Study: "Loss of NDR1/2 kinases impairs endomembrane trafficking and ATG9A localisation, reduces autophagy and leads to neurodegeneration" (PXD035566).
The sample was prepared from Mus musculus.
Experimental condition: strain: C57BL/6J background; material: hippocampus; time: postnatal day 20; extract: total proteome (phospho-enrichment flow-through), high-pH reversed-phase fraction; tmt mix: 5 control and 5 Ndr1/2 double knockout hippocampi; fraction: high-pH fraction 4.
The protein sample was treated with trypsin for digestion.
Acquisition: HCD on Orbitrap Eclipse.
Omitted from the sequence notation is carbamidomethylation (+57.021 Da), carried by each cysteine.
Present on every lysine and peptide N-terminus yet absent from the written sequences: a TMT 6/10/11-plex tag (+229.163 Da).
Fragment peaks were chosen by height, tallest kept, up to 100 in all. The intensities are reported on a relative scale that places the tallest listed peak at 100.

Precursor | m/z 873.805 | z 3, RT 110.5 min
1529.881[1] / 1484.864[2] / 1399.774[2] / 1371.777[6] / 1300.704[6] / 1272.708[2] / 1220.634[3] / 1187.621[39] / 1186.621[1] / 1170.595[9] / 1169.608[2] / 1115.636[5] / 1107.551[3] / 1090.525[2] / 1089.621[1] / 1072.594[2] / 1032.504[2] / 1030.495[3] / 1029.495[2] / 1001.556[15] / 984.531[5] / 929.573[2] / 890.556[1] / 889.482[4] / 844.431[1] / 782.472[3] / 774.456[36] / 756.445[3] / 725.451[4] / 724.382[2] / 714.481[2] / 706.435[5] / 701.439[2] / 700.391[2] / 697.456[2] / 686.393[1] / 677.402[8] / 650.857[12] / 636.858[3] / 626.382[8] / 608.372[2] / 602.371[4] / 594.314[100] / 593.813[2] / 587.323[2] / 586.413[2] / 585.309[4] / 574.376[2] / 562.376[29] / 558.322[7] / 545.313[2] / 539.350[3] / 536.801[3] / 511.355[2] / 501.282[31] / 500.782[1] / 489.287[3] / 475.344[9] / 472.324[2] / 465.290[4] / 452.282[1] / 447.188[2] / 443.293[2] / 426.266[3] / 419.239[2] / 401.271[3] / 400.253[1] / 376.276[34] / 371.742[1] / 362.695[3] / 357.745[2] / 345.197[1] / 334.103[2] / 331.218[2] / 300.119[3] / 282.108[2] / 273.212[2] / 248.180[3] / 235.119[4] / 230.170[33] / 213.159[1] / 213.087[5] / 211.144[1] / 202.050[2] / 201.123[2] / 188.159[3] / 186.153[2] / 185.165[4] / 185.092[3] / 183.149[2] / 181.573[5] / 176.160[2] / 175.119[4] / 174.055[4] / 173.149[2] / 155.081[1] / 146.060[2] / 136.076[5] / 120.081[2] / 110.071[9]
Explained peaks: [(376.28, "y1 +K"), (475.34, "y2 +V"), (562.38, "y3 +S"), (677.40, "y4 +D"), (774.46, "y5 +P"), (889.48, "y6 +D"), (1107.55, "y7 +W[+31.9898]"), (1220.63, "y8 +I"), (443.29, "b2 +GR"), (371.74, "b5^2 +ISV"), (400.25, "b6^2 +G"), (1001.56, "b8 +SD"), (501.28, "b8^2"), (1072.59, "b9 +A"), (536.80, "b9^2"), (1187.62, "b10 +D"), (594.31, "b10^2"), (1300.70, "b11 +L"), (650.86, "b11^2"), (1399.77, "b12 +V"), (700.39, "b12^2"), (756.45, "y5-H2O"), (1090.53, "y7-NH3"), (426.27, "b2-NH3"), (539.35, "b3-NH3"), (626.38, "b4-NH3"), (725.45, "b5-NH3"), (782.47, "b6-NH3"), (984.53, "b8-NH3"), (1169.61, "b10-H2O"), (1170.60, "b10-NH3"), (585.31, "b10-H2O^2"), (1272.71, "a11"), (1371.78, "a12"), (185.09, "internal DP-CO"), (185.17, "internal LV-CO"), (201.12, "internal IS"), (213.09, "internal DP"), (213.16, "internal LV"), (282.11, "internal PDS-H2O"), (300.12, "internal PDS"), (334.10, "internal W[+31.9898]D"), (447.19, "internal IW[+31.9898]D"), (230.17, "whole tag")]
First choice: GRISVGSDADLVIW[+31.9898]DPDSVK (90%)
Modified residues: dioxidation on W14 | Molecular formula: C109[13C]8H189N27[15N]2O38 | Theoretical neutral mass: 2618.3957 Da | Bonds covered: 15 of 19 | Precursor neutral mass: 2618.393 Da | Order taken from the database: G1-R2, I3-V5, S7-D8